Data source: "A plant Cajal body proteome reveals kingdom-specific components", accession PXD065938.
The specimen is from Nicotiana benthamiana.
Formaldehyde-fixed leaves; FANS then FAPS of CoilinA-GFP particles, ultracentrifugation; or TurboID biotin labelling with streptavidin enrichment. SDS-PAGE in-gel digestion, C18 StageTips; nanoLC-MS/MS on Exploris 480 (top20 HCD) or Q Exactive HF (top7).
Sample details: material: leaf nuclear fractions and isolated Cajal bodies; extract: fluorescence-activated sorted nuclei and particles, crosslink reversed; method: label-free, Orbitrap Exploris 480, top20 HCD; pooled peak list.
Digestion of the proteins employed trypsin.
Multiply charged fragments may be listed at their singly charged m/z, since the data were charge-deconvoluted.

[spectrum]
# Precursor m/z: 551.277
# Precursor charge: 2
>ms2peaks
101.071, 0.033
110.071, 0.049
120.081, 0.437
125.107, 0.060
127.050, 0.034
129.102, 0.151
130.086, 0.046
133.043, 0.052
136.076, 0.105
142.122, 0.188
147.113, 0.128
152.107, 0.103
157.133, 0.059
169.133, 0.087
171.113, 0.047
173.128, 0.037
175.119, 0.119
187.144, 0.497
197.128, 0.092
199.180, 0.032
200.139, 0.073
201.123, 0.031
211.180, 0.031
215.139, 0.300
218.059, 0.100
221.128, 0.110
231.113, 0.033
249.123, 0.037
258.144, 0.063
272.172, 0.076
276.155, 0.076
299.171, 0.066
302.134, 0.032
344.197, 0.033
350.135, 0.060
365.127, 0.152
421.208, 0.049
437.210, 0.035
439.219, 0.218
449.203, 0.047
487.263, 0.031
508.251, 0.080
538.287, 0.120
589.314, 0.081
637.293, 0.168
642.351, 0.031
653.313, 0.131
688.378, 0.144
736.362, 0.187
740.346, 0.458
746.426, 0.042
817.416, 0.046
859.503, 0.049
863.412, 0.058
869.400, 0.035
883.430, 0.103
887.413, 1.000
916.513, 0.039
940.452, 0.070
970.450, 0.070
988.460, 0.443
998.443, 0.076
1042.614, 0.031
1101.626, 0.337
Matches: {"LTFSDVYEK": "99%"}
Explained intensity: 61% | Backbone bonds with an ion: 8 of 8
Annotated peaks: 887.413 = y7 | 187.144 = a2 | 740.346 = y6 | 988.460 = y8 | 120.081 = imm F | 215.139 = b2 | 439.219 = y3 | 129.102 = y1-18 | 653.313 = y5 | 147.113 = y1 | 538.287 = y4 | 221.128 = int TF-28 | 136.076 = imm Y | 197.128 = b2-18 | 276.155 = y2 | 970.450 = y8-18 | 258.144 = y2-18 | 350.135 = int FSD | 421.208 = y3-18 | 449.203 = int FSDV | 130.086 = y1-17 | 249.123 = int TF | 869.400 = y7-18 | 344.197 = b3-18 | 231.113 = int TF-18 | 302.134 = int SDV